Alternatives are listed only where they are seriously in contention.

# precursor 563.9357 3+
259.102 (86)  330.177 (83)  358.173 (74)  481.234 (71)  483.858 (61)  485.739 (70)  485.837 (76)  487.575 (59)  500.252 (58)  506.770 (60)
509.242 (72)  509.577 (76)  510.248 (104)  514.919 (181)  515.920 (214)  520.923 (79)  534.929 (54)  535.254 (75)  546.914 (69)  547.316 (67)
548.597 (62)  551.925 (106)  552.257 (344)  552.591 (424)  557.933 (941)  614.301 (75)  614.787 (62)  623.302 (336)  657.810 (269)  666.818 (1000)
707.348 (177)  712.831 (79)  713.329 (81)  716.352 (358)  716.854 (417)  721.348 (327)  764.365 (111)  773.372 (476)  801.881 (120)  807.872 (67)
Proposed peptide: SGNVSPGTRREYHTE, probability 0.99
Formula: C69H108N24O26; Calculated monoisotopic mass: 1688.7867 Da; Precursor error: -0.8 ppm; Bond coverage: 7 of 14; Protein: Fibrinogen alpha chain (FGA, P02671); Location: 417-431; Precursor neutral mass: 1688.785 Da; Residues whose order the peaks leave open: P6-R10, E11-H13, T14-E15
Assignments: 259.102 b3 | 330.177 a4 | 358.173 b4 | 506.770 b10++ | 515.920 y13+++ | 557.933 precursor-H2O+++ | 614.301 y10-H2O++ | 614.787 y10-NH3++ | 623.302 y10++ | 657.810 y11-H2O++ | 666.818 y11++ | 707.348 y12-H2O++ | 712.831 b13-NH3++ | 713.329 b13-NH3++ 13C | 716.352 y12++ | 716.854 y12++ 13C | 721.348 b13++ | 764.365 y13-H2O++ | 773.372 y13++ | 801.881 y14++

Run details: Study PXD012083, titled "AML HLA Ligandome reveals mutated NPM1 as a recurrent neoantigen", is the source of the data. Sample origin: Homo sapiens. Sample conditions: material: peripheral blood mononuclear cells; clinical group: acute myeloid leukemia; extract: HLA-bound peptides (immunoprecipitation). Protease digestion: not performed. Spectra were acquired by CID fragmentation.